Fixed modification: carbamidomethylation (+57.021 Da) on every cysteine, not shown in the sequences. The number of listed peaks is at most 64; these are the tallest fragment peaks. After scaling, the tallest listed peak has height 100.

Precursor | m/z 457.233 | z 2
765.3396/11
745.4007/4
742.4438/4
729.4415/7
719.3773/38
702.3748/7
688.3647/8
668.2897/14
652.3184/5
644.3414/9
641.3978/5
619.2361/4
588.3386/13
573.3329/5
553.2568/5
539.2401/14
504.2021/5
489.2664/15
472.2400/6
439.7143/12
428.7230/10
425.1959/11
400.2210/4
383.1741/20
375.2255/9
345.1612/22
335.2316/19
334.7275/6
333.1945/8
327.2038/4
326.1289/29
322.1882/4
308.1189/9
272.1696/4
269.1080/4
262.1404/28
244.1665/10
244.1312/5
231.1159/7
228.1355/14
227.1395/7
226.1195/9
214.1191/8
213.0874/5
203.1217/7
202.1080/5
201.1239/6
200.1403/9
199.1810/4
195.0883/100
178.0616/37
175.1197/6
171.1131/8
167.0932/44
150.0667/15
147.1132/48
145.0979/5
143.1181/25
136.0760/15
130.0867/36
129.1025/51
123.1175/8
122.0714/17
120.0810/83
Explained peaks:
y1	147.1132
y2	262.1404
y3	375.2255
y4	489.2664
y5	588.3386
y6	719.3773
y7++	428.7230
b2	195.0883
b3	326.1289
b4	425.1959
b5	539.2401
b6	652.3184
y1-H2O	129.1025
y1-NH3	130.0867
y2-H2O	244.1312
y4-NH3	472.2400
b3-H2O	308.1189
a2	167.0932
int NL-CO	200.1403
int MV-CO	203.1217
int VN	214.1191
int NL	228.1355
int MV	231.1159
int HM	269.1080
int VNL	327.2038
int MVN	345.1612
Match: GHMVNLDK
Reliability: high, 99%
Other candidates: nothing close
PTMs: none; Molecular formula: C38H64N12O12S; Share of listed intensity explained: 56%; Cleavages seen: 7 of 7; Source protein: Phospholipid hydroperoxide glutathione peroxidase GPX4 (GPX4, P36969); Location: 51-58; Taxon: Homo sapiens; Measured neutral mass: 912.451 Da; Residues the ladder does not order: none

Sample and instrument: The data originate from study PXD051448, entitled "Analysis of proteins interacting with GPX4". organism=Homo sapiens. Sample details: strain: A375; material: cell lysate; genotype: overexpression of Flag-GPX4; extract: anti-Flag immunoprecipitation. Proteolytic enzyme: trypsin. Setup: LTQ Orbitrap, HCD.